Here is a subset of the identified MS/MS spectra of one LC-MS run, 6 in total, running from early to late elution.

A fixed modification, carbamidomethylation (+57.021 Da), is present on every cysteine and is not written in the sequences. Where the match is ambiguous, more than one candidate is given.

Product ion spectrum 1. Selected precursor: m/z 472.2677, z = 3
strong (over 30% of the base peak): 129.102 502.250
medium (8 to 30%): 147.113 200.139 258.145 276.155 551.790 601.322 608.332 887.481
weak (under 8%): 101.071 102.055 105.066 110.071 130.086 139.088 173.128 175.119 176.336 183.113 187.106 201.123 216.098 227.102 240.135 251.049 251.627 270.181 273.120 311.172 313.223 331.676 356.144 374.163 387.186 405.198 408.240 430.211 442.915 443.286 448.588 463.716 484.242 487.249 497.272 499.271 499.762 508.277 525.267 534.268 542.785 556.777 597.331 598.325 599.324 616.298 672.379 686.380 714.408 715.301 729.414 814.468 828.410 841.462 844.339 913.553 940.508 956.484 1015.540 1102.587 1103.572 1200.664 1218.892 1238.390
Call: AKISQGTKVPEEK [high, 99%]
PTMs: none
Species: Homo sapiens
Residues the ladder does not order: G6-T7
Peak annotations: 101.071 [imm(Q)] | 102.055 [imm(E)] | 129.102 [y1-H2O] | 130.086 [y1-NH3] | 147.113 [y1] | 173.128 [internal IS-CO] | 183.113 [b2-NH3] | 200.139 [b2] | 201.123 [internal IS] | 216.098 [internal SQ] | 227.102 [internal PE] | 251.627 [y4 2+] | 258.145 [y2-H2O] | 273.120 [internal SQG] | 276.155 [y2] | 313.223 [b3] | 356.144 [internal PEE] | 387.186 [y3-H2O] | 405.198 [y3] | 448.588 [y12 3+] | 484.242 [y4-H2O] | 499.271 [y9-H2O 2+] | 499.762 [y9-NH3 2+] | 502.250 [y4] | 508.277 [y9 2+] | 542.785 [y10-H2O 2+] | 551.790 [y10 2+] | 599.324 [y11-H2O 2+] | 601.322 [y5] | 608.332 [y11 2+] | 672.379 [y12 2+] | 686.380 [b7] | 729.414 [y6] | 887.481 [y8] | 913.553 [b9] | 1015.540 [y9]

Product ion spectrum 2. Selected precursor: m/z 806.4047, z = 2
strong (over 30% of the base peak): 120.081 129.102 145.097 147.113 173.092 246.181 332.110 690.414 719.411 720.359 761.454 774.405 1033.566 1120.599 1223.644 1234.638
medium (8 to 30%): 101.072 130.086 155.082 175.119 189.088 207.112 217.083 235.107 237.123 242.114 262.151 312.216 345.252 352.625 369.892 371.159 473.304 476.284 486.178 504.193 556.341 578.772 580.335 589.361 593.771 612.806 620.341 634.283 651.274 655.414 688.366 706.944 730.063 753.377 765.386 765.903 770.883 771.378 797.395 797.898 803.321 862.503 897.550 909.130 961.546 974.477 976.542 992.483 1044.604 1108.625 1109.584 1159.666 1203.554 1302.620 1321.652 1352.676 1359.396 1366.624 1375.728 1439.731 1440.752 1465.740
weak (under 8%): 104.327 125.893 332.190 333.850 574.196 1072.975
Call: ATSEDFNKVM(ox)QVVK [high, 99%]
PTMs: oxidation on M10
Species: Homo sapiens
Residues the ladder does not order: N7-K8
Peak annotations: 101.072 [imm(Q)] | 120.081 [imm(F)] | 129.102 [y1-H2O] | 130.086 [y1-NH3] | 145.097 [a2] | 147.113 [y1] | 155.082 [b2-H2O] | 173.092 [b2] | 189.088 [internal TS] | 217.083 [internal SE] | 242.114 [b3-H2O] | 246.181 [y2] | 332.110 [internal SED] | 345.252 [y3] | 371.159 [b4-H2O] | 473.304 [y4] | 486.178 [b5-H2O] | 504.193 [b5] | 556.341 [y5-CH4SO] | 620.341 [y5] | 634.283 [b11 2+] | 651.274 [b6] | 655.414 [y6-CH4SO] | 688.366 [y12-CH4SO 2+] | 719.411 [y6] | 720.359 [y12 2+] | 770.883 [y13 2+] | 771.378 [y13 2+ M+1] | 774.405 [p-CH4SO 2+] | 797.395 [p-H2O 2+] | 797.898 [p-NH3 2+] | 897.550 [y8-CH4SO] | 961.546 [y8] | 974.477 [b9-H2O] | 992.483 [b9] | 1108.625 [y9] | 1223.644 [y10] | 1352.676 [y11] | 1366.624 [b12] | 1375.728 [y12-CH4SO] | 1439.731 [y12]

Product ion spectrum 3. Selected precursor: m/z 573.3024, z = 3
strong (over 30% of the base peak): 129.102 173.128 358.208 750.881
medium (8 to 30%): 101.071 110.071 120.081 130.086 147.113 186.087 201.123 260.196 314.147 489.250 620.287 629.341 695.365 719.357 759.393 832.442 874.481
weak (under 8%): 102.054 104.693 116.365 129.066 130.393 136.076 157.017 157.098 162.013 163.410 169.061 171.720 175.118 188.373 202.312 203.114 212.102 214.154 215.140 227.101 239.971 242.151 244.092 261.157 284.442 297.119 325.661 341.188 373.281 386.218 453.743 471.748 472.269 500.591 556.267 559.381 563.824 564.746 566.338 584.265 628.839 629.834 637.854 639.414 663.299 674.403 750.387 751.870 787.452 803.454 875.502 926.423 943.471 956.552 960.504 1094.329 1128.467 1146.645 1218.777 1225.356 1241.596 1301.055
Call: SLQDQGSKAEDSVLLK [high, 99%]
PTMs: none
Species: Homo sapiens
Residues the ladder does not order: S1-L2, G6-K8, S12-V13
Peak annotations: 101.071 [imm(Q)] | 102.054 [imm(E)] | 129.102 [y1-H2O] | 130.086 [y1-NH3] | 147.113 [y1] | 173.128 [a2] | 186.087 [internal QG] | 201.123 [b2] | 214.154 [internal LQ-CO] | 242.151 [internal LQ] | 244.092 [internal QD] | 260.196 [y2] | 373.281 [y3] | 559.381 [y5] | 628.839 [y12-H2O 2+] | 629.341 [y12-NH3 2+] | 637.854 [y12 2+] | 674.403 [y6] | 695.365 [y13 2+] | 750.387 [y14-H2O 2+] | 750.881 [y14-NH3 2+] | 759.393 [y14 2+] | 803.454 [y7] | 874.481 [y8] | 1146.645 [y11]

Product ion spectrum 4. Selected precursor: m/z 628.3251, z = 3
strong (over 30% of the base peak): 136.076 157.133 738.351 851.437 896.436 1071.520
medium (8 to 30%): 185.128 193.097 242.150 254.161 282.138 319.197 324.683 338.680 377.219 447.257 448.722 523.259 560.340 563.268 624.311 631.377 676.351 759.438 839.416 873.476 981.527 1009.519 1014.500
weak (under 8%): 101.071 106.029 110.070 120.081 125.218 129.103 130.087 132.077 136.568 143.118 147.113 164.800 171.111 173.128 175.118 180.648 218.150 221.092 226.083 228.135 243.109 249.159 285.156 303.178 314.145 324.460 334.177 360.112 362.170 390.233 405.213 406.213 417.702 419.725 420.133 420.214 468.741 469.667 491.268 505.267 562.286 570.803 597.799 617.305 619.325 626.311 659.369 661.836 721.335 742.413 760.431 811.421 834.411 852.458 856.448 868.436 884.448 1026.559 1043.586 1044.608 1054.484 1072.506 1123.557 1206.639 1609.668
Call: RPHGDIYGINQALGATAK isolated at M+1 [fairly high, 90%]
PTMs: none
Species: Homo sapiens
Residues the ladder does not order: R1-P2, H3-D5
Peak annotations: 101.071 [imm(Q)] | 110.070 [imm(H)] | 129.103 [y1-H2O] | 130.087 [y1-NH3] | 136.076 [imm(Y)] | 143.118 [internal GI-CO] | 147.113 [y1] | 157.133 [internal AL-CO] | 171.111 [internal GI] | 185.128 [internal AL] | 193.097 [internal YG-CO] | 218.150 [y2] | 221.092 [internal YG] | 228.135 [internal IN] | 242.150 [internal ALG] | 243.109 [internal NQ] | 254.161 [b2] | 282.138 [b5 2+] | 285.156 [internal GIN] | 314.145 [internal NQA] | 319.197 [y3] | 334.177 [internal IYG] | 338.680 [b6 2+] | 390.233 [y4] | 420.214 [b7 2+] | 447.257 [y5] | 448.722 [b8 2+] | 505.267 [b9 2+] | 560.340 [y6] | 562.286 [b10 2+] | 563.268 [b5] | 617.305 [b11-H2O 2+] | 626.311 [b11 2+] | 631.377 [y7] | 661.836 [b12 2+] | 676.351 [b6] | 742.413 [y8-NH3] | 759.438 [y8] | 811.421 [a7] | 839.416 [b7] | 856.448 [y9-NH3] | 868.436 [a8] | 873.476 [y9] | 896.436 [b8] | 981.527 [a9] | 1009.519 [b9] | 1026.559 [y11-NH3] | 1043.586 [y11] | 1123.557 [b10] | 1206.639 [y12]

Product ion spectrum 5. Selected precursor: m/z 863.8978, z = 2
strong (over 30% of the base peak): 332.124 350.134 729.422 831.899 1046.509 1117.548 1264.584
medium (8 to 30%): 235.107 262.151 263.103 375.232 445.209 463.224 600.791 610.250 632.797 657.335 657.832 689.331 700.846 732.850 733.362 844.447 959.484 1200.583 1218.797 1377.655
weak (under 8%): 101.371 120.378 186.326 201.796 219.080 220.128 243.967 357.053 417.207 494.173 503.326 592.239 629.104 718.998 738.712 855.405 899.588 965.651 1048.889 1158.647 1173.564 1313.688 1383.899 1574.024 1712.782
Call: DFSLM(ox)ASDDPEKLSR [high, 99%]
PTMs: oxidation on M5
Species: Homo sapiens
Residues the ladder does not order: D1-F2, P10-E11, S14-R15
Peak annotations: 219.080 [internal M(ox)A] | 235.107 [a2] | 262.151 [y2] | 263.103 [b2] | 332.124 [b3-H2O] | 350.134 [b3] | 375.232 [y3] | 445.209 [b4-H2O] | 463.224 [b4] | 503.326 [y4] | 592.239 [b5-H2O] | 600.791 [y11-CH4SO 2+] | 610.250 [b5] | 632.797 [y11 2+] | 657.335 [y12-CH4SO 2+] | 657.832 [y12-CH4SO 2+ M+1] | 689.331 [y12 2+] | 729.422 [y6] | 732.850 [y13 2+] | 831.899 [p-CH4SO 2+] | 844.447 [y7] | 855.405 [p-NH3 2+] | 959.484 [y8] | 1046.509 [y9] | 1117.548 [y10] | 1200.583 [y11-CH4SO] | 1264.584 [y11] | 1377.655 [y12]

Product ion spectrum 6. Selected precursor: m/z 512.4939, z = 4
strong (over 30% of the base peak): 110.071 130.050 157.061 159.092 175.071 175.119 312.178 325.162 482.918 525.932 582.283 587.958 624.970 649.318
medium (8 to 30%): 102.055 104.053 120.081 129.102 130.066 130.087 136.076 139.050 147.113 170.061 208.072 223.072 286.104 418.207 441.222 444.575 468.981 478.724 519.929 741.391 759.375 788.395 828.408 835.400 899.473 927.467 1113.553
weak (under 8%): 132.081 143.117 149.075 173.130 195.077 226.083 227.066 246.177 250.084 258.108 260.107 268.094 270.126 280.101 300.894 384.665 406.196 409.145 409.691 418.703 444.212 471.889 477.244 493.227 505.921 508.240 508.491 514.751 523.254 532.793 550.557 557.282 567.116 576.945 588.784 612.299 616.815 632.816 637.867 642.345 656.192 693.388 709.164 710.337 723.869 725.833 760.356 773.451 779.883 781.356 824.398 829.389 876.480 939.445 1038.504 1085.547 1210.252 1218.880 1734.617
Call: (ac)-DQWEDRIQVWHAEHR [high, 99%]
PTMs: acetylation on the N-terminus
Species: Homo sapiens
Residues the ladder does not order: D1-Q2, R6-I7, Q8-V9, H11-A12
Peak annotations: 102.055 [imm(E)] | 110.071 [imm(H)] | 130.050 [a1] | 159.092 [imm(W)] | 175.119 [y1] | 258.108 [a2] | 268.094 [b2-H2O] | 286.104 [b2] | 312.178 [y2] | 325.162 [y5 2+] | 409.691 [y6-NH3 2+] | 418.207 [y6 2+] | 441.222 [y3] | 444.575 [y10 3+] | 482.918 [y11 3+] | 493.227 [b7 2+] | 508.240 [p-NH3 4+] | 508.491 [p-NH3 4+ M+1] | 523.254 [y8-NH3 2+] | 525.932 [y12 3+] | 587.958 [y13 3+] | 649.318 [y5] | 723.869 [y11 2+] | 779.883 [y12-NH3 2+] | 788.395 [y12 2+] | 835.400 [y6]

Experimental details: Sample source (organism): Homo sapiens. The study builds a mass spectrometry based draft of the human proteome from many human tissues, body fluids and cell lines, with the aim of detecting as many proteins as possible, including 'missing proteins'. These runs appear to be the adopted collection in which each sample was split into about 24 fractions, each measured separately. The proteins were cleaved with trypsin. The technique used to fragment the peptides was HCD.